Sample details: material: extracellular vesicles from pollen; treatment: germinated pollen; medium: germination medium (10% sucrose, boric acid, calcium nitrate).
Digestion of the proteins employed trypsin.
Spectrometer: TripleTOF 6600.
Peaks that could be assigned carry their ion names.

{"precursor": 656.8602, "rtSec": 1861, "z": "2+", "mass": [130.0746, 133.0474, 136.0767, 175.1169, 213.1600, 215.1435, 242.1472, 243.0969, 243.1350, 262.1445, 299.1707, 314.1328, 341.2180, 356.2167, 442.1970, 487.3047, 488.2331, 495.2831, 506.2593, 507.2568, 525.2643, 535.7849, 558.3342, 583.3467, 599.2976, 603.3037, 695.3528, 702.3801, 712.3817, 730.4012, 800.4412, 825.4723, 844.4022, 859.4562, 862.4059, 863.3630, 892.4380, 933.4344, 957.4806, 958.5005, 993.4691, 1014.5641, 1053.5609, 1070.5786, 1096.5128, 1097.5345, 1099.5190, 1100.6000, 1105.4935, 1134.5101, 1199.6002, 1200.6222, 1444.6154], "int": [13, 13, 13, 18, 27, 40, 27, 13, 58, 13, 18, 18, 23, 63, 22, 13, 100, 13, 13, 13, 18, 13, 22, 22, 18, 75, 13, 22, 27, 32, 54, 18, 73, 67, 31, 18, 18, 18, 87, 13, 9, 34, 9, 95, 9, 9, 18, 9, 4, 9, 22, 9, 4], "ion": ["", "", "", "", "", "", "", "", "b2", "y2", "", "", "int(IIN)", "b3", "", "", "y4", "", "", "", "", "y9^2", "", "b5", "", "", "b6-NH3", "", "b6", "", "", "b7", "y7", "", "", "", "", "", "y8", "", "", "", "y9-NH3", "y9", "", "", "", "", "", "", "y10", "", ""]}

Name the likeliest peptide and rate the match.
IEIINELPEDK
Match confidence: 0.90

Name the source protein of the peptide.
threonine--tRNA ligase (CEY00_Acc32831, A0A2R6P3L3), residues 249 to 259; number of other genes with the same peptide: 1.

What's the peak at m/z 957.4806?
m/z 957.4806 is due to y8, that is, the last 8 residues (INELPEDK), charge 1+.